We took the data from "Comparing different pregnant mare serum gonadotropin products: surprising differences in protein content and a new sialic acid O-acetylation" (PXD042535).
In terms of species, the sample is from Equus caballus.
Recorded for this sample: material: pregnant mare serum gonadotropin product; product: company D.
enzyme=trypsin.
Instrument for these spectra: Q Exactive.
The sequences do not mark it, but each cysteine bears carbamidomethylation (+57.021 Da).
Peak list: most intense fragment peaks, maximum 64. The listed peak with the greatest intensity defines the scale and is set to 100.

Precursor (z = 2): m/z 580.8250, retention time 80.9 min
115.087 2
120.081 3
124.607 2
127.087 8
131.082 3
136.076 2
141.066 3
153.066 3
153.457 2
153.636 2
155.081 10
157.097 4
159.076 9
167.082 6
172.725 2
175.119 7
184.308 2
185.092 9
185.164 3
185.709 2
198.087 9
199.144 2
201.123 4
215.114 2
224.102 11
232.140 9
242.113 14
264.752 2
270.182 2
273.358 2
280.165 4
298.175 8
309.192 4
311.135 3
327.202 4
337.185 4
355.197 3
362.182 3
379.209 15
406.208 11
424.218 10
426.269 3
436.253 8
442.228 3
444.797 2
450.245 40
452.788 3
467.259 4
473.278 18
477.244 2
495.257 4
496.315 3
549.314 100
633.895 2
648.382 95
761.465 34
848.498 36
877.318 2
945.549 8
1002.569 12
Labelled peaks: y1 +R (175.12), y2 +G (232.14), y3 +F (379.21), y4 +A (450.25), y5 +V (549.31), y6 +V (648.38), y7 +L (761.47), y8 +S (848.50), y9 +P (945.55), y9^2+ (473.28), y10 +G (1002.57), b2 +AS (159.08), y2-NH3 (215.11), y3-NH3 (362.18), b2-H2O (141.07), b3-H2O (198.09), b6-H2O (495.26), a2 (131.08), int. GP-CO (127.09), int. GP (155.08), int. PS-CO (157.10), int. PS-H2O (167.08), int. PS (185.09), int. VV (199.14), int. SL (201.12), int. SGP-H2O (224.10), int. SGP (242.11), int. VVA (270.18), int. PSL-H2O (280.17), int. PSL (298.18), int. GPSL (355.20), int. PSLVV (496.32), imm(F) (120.08)
Leading candidate: ASGPSLVVAFGR
Confidence: secure
Mods: none; Molecular formula: C52H85N15O15; Explained intensity: 84%; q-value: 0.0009; From protein: Lysosome-associated membrane glycoprotein 1 (LAMP1, A0A9L0TAL9); Protein positions: 105-116; Organism: Equus caballus; Specificity: one end was not made by the enzyme; Order not shown by the fragments: A1-S2